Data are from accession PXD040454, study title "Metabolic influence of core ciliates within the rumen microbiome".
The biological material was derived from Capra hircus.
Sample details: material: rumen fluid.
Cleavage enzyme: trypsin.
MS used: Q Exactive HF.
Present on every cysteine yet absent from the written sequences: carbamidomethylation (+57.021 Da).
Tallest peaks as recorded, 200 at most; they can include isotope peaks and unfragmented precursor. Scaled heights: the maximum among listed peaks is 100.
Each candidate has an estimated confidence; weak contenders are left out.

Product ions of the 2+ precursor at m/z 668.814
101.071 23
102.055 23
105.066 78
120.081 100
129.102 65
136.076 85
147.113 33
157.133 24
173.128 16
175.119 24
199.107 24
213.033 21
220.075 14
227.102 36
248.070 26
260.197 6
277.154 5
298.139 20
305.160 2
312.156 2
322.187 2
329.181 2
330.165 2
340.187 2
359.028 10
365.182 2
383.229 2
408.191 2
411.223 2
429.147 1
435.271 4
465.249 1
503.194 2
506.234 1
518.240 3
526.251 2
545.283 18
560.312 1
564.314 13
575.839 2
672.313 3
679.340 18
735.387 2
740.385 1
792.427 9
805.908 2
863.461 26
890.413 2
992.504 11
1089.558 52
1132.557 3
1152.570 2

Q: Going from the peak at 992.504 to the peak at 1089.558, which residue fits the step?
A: They sit 97.054 apart, and that matches proline (P) (residue mass 97.053).

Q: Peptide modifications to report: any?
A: No modification to report.

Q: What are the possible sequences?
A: SCPEAIDEIFR 99%

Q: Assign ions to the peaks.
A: 102.06: immonium E | 120.08: immonium F | 175.12: y1 | 220.08: a2 | 248.07: b2 | 298.14: PEA internal | 305.16: y2-NH3 | 322.19: y2 | 411.22: PEAI internal | 435.27: y3 | 526.25: PEAID internal | 545.28: y9 2+ | 564.31: y4 | 679.34: y5 | 792.43: y6 | 863.46: y7 | 992.50: y8 | 1089.56: y9

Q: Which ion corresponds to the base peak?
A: The ion immonium F accounts for m/z 120.081: the immonium ion of phenylalanine.

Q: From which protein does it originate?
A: CD9 antigen (CD9, A0A8C2NF45), residues 324 to 334.

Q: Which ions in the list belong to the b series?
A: b2.

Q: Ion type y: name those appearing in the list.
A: y1, y2, y3, y4, y5, y6, y7, y8 and y9.